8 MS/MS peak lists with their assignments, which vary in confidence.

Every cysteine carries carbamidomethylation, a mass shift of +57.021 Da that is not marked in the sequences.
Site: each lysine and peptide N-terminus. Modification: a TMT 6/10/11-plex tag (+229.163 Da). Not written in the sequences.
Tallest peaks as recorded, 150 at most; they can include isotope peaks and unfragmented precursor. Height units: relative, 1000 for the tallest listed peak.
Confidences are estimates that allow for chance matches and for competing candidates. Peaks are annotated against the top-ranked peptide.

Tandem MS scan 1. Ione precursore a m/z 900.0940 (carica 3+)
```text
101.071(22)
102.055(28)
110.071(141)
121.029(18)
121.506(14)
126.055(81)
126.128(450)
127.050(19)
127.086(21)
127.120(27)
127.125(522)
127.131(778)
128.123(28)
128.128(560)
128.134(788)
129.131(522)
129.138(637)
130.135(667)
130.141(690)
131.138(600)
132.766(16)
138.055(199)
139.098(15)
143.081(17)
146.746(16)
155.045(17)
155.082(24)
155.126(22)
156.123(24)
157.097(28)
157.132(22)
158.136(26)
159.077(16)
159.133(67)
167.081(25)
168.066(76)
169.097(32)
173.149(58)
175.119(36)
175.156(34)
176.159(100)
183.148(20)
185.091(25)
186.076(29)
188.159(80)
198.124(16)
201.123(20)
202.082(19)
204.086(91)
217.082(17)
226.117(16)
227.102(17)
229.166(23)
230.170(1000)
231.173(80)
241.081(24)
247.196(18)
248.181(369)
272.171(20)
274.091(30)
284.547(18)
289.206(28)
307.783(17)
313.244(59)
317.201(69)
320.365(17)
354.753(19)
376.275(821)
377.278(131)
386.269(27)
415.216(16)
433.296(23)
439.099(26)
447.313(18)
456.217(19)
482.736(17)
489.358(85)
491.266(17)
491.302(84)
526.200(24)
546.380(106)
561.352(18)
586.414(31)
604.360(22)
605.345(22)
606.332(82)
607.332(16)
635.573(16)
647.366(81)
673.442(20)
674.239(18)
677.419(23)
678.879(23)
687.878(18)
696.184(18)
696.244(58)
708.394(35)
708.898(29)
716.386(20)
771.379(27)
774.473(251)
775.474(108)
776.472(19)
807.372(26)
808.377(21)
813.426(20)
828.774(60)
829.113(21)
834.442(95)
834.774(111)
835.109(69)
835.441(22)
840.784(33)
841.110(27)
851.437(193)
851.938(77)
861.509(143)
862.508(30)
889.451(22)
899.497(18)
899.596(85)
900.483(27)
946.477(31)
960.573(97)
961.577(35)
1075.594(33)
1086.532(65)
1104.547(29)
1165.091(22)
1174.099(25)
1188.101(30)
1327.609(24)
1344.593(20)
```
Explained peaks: no assignments
Peptide: none found

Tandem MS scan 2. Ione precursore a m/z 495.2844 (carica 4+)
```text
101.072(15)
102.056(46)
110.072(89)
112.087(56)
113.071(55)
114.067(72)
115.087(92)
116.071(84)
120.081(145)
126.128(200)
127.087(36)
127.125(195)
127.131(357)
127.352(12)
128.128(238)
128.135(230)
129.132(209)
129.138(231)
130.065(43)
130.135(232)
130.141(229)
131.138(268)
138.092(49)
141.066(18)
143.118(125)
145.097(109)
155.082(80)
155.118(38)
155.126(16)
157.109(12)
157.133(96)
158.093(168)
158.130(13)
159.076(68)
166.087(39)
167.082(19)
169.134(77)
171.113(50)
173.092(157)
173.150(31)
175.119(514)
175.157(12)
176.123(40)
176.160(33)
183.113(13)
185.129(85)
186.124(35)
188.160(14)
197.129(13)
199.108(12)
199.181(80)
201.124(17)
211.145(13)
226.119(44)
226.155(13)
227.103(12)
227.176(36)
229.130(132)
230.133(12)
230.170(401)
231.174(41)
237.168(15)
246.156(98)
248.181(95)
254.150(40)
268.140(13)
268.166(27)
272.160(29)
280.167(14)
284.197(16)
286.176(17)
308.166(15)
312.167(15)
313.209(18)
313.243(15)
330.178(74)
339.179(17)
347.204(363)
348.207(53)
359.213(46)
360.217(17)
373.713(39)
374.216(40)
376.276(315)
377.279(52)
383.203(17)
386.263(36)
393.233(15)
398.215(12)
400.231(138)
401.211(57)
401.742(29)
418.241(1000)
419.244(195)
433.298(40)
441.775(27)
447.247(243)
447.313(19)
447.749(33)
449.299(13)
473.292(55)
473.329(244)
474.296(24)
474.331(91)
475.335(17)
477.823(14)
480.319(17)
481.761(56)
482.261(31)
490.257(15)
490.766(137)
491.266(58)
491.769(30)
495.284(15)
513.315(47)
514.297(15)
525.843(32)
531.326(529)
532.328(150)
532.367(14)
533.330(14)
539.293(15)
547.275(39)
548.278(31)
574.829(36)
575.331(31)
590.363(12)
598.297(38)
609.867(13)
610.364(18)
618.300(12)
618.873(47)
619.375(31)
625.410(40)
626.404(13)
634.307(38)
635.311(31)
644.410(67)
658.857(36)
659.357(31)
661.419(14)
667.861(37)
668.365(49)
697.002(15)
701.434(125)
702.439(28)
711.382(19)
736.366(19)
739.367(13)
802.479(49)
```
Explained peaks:
m/z 175.119: y1 +R
m/z 246.156: y2 +A
m/z 347.204: y3 +T
m/z 418.241: y4 +A
m/z 531.326: y5 +L
m/z 644.410: y6 +L
m/z 701.434: y7 +G
m/z 802.479: y8 +T
m/z 401.742: y8²⁺
m/z 490.766: b6²⁺
m/z 539.293: b7²⁺ +P
m/z 667.861: b10²⁺ +VTG
m/z 157.109: y1-H2O
m/z 158.093: y1-NH3
m/z 229.130: y2-NH3
m/z 330.178: y3-NH3
m/z 400.231: y4-H2O
m/z 401.211: y4-NH3
m/z 513.315: y5-H2O
m/z 514.297: y5-NH3
m/z 626.404: y6-H2O
m/z 393.233: y8-NH3²⁺
m/z 625.410: b3-H3PO4
m/z 313.209: b3-H3PO4²⁺
m/z 441.775: b6-H3PO4²⁺
m/z 481.761: b6-H2O²⁺
m/z 590.363: b9-H3PO4²⁺
m/z 618.873: b10-H3PO4²⁺
m/z 658.857: b10-H2O²⁺
m/z 495.284: p⁴⁺
m/z 127.087: internal-GP-CO
m/z 141.066: internal-TG-H2O
m/z 143.118: internal-GL-CO
m/z 145.097: internal-AT-CO
m/z 155.082: internal-GP
m/z 157.133: internal-LA-CO
m/z 159.076: internal-TG
m/z 169.134: internal-PV-CO
m/z 171.113: internal-GL
m/z 173.092: internal-AT
m/z 183.113: internal-LS-H2O
m/z 185.129: internal-LA
m/z 197.129: internal-PV
m/z 199.181: internal-LL-CO
m/z 201.124: internal-LS
m/z 227.176: internal-LL
m/z 254.150: internal-GPV
m/z 268.166: internal-LAT-H2O
m/z 272.160: internal-TGL
m/z 284.197: internal-GLL
m/z 286.176: internal-LAT
m/z 112.087: imm. R-NH3
m/z 230.170: tag ion
m/z 126.128: tag reporter
m/z 127.125: tag reporter
m/z 127.131: tag reporter
m/z 128.128: tag reporter
m/z 128.135: tag reporter
m/z 129.132: tag reporter
m/z 129.138: tag reporter
m/z 130.135: tag reporter
m/z 130.141: tag reporter
m/z 131.138: tag reporter
m/z 176.123: y1 isotope
m/z 230.133: y2-NH3 isotope
m/z 231.174: tag ion isotope
m/z 348.207: y3 isotope
m/z 419.244: y4 isotope
m/z 482.261: b6-H2O²⁺ isotope
m/z 491.266: b6²⁺ isotope
m/z 491.769: b6²⁺ 2nd isotope
m/z 532.328: y5 isotope
m/z 533.330: y5 2nd isotope
m/z 619.375: b10-H3PO4²⁺ isotope
m/z 659.357: b10-H2O²⁺ isotope
m/z 668.365: b10²⁺ isotope
m/z 702.439: y7 isotope
Peptide: RRT(ph)LSGPVTGLLATAR [65%]; or RRTLS(ph)GPVTGLLATAR [30%]
From protein: Caskin-1 (CASKIN1, Q8WXD9)
Protein's organism: Homo sapiens

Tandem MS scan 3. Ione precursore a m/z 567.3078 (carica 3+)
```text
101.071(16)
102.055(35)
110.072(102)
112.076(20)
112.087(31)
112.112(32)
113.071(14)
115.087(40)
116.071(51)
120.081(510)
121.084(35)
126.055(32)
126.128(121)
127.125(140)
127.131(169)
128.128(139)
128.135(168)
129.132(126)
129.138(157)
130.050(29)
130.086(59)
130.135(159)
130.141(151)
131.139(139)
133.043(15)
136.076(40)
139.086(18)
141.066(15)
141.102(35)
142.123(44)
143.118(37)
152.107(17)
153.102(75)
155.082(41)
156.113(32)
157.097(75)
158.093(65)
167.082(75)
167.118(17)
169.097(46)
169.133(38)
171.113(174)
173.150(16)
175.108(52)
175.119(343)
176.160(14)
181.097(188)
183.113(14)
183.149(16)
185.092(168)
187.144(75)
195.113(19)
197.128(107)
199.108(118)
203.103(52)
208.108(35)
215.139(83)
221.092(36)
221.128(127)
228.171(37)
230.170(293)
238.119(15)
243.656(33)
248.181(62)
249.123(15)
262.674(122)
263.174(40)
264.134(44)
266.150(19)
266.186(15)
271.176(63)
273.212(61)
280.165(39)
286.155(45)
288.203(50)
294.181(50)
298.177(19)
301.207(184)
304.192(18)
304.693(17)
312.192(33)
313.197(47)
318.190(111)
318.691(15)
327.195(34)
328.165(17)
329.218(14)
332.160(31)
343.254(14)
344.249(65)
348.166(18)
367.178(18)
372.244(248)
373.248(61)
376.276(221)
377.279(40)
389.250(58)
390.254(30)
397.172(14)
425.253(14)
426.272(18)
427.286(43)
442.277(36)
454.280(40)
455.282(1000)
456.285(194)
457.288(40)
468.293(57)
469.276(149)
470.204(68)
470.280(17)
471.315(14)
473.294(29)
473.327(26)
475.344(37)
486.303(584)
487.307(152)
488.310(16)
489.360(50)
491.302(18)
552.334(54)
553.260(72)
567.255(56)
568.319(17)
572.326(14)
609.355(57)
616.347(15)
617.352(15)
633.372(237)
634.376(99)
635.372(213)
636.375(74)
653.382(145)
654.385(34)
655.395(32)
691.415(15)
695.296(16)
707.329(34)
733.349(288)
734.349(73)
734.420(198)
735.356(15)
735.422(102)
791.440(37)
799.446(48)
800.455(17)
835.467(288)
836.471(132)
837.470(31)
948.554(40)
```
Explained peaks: no assignments
Peptide: no confident match

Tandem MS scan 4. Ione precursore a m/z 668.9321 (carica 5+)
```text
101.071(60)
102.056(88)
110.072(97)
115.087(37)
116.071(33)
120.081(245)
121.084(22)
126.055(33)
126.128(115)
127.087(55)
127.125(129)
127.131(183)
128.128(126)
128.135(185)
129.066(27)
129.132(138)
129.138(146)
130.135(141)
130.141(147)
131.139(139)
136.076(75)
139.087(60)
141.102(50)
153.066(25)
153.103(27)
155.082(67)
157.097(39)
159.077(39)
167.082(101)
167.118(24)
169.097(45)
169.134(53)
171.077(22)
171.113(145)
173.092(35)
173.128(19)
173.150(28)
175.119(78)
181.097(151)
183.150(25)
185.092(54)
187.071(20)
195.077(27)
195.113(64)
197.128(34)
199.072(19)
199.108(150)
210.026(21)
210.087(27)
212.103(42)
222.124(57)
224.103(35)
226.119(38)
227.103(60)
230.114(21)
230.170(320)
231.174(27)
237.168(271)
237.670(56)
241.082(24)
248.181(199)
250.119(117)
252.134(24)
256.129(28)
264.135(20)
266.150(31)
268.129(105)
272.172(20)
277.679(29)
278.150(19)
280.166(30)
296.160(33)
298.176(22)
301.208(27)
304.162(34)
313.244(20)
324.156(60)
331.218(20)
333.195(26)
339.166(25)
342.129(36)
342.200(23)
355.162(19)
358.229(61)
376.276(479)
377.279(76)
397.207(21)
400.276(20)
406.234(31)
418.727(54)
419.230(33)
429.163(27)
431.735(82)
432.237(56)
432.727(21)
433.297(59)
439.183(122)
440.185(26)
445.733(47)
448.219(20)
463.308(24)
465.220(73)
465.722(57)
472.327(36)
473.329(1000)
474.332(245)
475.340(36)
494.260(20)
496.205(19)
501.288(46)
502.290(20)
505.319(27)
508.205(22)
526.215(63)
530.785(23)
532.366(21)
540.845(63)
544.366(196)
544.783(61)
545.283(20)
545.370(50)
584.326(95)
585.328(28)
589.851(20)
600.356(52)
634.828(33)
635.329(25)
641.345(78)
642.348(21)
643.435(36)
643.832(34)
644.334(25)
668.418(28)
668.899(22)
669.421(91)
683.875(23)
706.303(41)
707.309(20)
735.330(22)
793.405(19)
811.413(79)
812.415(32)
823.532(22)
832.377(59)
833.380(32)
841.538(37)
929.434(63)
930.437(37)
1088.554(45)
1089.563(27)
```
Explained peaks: no assignments
Peptide: unknown

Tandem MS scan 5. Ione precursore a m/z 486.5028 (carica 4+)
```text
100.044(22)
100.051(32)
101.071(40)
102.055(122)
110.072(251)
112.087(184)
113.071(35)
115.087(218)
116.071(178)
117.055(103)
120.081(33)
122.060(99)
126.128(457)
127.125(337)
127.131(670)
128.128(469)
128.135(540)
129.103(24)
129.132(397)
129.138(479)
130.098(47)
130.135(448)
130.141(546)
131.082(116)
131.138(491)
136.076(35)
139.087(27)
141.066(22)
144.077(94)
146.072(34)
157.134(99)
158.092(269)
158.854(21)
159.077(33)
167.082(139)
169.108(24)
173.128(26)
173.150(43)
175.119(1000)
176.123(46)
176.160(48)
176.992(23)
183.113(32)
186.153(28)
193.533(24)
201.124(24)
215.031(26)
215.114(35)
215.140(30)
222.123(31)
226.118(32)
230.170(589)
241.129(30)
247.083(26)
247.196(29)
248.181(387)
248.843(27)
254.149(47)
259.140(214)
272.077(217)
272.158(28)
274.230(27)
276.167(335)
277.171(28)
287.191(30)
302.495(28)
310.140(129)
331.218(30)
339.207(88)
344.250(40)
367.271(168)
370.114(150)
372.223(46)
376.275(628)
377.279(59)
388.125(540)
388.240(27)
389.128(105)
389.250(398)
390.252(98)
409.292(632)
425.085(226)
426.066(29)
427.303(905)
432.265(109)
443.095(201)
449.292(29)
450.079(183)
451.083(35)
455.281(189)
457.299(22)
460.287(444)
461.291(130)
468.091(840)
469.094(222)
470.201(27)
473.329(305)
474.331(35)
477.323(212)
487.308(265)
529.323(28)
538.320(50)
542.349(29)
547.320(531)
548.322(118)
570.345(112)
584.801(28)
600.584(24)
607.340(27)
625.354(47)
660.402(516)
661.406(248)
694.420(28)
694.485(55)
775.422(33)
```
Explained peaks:
m/z 175.119: y1 +R
m/z 276.167: y2 +T
m/z 389.250: y3 +L
m/z 460.287: y4 +A
m/z 547.320: y5 +S
m/z 660.402: y6 +L
m/z 331.218: b1 +T
m/z 432.265: b2 +T
m/z 158.092: y1-NH3
m/z 259.140: y2-NH3
m/z 372.223: y3-NH3
m/z 254.149: internal-LSA-H2O
m/z 272.158: internal-LSA
m/z 101.071: imm. Q
m/z 102.055: imm. E
m/z 112.087: imm. R-NH3
m/z 230.170: tag ion
m/z 126.128: tag reporter
m/z 127.125: tag reporter
m/z 127.131: tag reporter
m/z 128.128: tag reporter
m/z 128.135: tag reporter
m/z 129.132: tag reporter
m/z 129.138: tag reporter
m/z 130.135: tag reporter
m/z 130.141: tag reporter
m/z 131.138: tag reporter
m/z 176.123: y1 isotope
m/z 277.171: y2 isotope
m/z 390.252: y3 isotope
m/z 461.291: y4 isotope
m/z 548.322: y5 isotope
m/z 661.406: y6 isotope
Peptide: TTQRS(ph)REDLSALTR [85%]; or TT(ph)QRSREDLSALTR [5%]; or T(ph)TQRSREDLSALTR [5%]
Molecular formula: C73[13C]4H137N25[15N]O30P
Backbone bonds with an ion: 8 of 13
From protein: Tight junction protein ZO-3 (TJP3, O95049)
Protein's organism: Homo sapiens
Order not fixed by the main ion series: Q3-D8

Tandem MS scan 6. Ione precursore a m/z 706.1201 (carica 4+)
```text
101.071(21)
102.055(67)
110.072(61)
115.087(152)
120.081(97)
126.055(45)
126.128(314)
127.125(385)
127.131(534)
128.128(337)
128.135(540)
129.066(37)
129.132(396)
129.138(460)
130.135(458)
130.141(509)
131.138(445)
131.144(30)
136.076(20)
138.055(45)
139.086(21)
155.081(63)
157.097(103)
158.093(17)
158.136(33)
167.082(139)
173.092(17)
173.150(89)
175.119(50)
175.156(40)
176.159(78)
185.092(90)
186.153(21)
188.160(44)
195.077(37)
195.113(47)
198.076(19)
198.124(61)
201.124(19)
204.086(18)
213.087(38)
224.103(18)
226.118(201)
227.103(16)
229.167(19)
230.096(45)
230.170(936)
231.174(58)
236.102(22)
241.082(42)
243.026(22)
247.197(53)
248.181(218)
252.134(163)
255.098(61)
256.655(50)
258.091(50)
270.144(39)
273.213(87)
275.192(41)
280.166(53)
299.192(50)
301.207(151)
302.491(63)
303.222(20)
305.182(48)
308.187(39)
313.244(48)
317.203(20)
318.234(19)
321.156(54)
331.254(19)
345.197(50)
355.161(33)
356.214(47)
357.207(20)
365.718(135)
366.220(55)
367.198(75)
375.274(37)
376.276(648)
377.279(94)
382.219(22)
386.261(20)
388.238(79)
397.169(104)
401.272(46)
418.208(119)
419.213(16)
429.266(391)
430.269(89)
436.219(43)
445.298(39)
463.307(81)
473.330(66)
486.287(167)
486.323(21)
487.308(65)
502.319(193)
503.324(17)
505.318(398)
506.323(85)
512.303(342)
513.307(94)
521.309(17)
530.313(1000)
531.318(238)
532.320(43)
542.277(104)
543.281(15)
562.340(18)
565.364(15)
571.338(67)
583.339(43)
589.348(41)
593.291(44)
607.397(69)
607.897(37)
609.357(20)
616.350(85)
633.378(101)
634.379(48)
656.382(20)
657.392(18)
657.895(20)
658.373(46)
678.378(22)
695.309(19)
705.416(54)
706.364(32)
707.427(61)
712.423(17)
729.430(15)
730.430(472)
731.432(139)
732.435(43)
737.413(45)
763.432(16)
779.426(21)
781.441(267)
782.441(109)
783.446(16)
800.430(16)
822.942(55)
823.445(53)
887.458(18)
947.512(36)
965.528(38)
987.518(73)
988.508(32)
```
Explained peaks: no assignments
Peptide: unassigned

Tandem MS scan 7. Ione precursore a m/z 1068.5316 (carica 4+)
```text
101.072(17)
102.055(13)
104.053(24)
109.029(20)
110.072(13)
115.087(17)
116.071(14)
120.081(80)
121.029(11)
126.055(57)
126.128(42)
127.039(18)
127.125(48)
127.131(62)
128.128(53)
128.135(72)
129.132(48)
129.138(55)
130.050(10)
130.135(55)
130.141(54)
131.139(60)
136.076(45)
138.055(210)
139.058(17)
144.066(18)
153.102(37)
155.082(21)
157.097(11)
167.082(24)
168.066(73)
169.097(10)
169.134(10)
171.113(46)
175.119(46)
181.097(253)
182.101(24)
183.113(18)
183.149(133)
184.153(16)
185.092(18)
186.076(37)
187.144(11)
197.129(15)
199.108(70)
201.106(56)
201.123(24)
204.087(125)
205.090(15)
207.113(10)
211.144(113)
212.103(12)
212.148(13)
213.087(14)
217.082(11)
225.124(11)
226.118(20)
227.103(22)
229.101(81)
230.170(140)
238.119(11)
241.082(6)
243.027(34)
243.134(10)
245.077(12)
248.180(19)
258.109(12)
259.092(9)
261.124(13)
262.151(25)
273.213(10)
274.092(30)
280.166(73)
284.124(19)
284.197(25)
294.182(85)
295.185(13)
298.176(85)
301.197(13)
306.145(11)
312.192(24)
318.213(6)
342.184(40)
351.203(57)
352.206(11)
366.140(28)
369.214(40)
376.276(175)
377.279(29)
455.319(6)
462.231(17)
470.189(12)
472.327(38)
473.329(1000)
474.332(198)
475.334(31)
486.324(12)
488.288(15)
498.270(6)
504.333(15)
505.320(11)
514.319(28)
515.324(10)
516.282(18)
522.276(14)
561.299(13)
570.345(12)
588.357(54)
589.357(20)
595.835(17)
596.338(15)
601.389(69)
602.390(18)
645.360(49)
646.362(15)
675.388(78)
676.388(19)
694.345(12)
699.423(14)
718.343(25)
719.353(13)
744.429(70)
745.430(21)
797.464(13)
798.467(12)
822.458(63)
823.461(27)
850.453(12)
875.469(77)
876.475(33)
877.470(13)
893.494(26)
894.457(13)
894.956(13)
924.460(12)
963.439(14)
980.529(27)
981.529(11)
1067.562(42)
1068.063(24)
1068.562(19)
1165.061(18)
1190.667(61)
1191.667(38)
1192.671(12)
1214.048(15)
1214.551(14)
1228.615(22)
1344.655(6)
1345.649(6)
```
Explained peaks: no assignments
Peptide: no confident match

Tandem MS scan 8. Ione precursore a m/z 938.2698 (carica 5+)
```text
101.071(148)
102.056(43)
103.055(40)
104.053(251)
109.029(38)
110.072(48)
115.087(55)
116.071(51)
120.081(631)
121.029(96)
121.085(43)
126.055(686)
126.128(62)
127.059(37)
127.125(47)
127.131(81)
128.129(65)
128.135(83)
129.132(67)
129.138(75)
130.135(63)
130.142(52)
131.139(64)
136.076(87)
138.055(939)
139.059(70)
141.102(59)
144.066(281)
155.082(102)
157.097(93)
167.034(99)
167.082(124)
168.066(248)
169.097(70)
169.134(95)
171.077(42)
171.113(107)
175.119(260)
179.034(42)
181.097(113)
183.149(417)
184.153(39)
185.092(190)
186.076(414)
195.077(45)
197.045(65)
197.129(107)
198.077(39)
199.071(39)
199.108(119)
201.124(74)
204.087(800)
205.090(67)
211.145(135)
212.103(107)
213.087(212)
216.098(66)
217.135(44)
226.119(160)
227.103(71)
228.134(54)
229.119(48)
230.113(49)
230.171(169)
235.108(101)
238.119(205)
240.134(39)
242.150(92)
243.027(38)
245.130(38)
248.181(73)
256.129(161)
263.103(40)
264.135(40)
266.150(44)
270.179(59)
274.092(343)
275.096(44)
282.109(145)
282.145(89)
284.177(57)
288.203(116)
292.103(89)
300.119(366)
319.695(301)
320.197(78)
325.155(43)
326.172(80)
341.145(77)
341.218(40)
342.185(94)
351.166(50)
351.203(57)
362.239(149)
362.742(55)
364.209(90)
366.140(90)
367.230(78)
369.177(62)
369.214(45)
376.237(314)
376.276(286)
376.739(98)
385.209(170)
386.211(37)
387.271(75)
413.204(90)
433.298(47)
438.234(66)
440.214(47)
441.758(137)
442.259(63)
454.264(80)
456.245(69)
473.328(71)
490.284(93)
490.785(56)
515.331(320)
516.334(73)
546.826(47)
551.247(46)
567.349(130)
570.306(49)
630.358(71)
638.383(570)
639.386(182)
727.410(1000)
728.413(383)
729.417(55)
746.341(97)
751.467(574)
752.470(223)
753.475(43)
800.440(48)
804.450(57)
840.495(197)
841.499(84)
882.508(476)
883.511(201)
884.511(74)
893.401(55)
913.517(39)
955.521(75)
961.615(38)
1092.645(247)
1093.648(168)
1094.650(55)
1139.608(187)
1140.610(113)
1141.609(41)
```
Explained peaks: no assignments
Peptide: no peptide assigned

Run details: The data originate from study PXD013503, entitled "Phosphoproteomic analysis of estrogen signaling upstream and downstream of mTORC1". The sample was taken from Homo sapiens. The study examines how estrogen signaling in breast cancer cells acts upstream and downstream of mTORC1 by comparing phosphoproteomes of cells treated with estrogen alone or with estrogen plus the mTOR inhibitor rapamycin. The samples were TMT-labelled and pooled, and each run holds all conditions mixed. The mass spectrometer was Q Exactive.